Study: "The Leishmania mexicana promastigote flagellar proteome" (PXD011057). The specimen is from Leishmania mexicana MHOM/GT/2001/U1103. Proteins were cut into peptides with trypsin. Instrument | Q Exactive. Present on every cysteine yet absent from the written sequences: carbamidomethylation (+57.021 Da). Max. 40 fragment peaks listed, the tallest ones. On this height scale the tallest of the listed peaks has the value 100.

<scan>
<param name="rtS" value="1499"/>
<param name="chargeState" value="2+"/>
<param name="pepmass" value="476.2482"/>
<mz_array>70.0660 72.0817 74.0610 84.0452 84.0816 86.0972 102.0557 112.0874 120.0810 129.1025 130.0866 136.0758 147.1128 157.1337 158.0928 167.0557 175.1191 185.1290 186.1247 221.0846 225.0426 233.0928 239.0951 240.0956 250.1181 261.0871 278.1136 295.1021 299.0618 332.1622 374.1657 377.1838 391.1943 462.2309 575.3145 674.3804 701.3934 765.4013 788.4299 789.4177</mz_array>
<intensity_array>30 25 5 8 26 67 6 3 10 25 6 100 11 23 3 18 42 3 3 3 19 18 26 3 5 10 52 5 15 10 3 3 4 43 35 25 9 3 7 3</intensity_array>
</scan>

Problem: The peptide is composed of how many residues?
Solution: It contains 8 residues.

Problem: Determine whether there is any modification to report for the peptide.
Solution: No, none.

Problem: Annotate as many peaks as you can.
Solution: y1 (175.12) | y3 (391.19) | y4 (462.23) | y5 (575.31) | y6 (674.38) | y7 (788.43) | b2 (278.11) | b3 (377.18) | y1-NH3 (158.09) | y3-NH3 (374.17) | b2-NH3 (261.09) | a2 (250.12) | IA-CO internal (157.13) | IA internal (185.13) | Imm-V (72.08) | Imm-E-H2O (84.05) | Imm-L/I (86.10) | Imm-E (102.06) | Imm-R-NH3 (112.09) | Imm-Y (136.08)

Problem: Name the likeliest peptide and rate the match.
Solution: YNVIASER, very high

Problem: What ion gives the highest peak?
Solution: m/z 136.0758, ion Imm-Y, the immonium ion of tyrosine.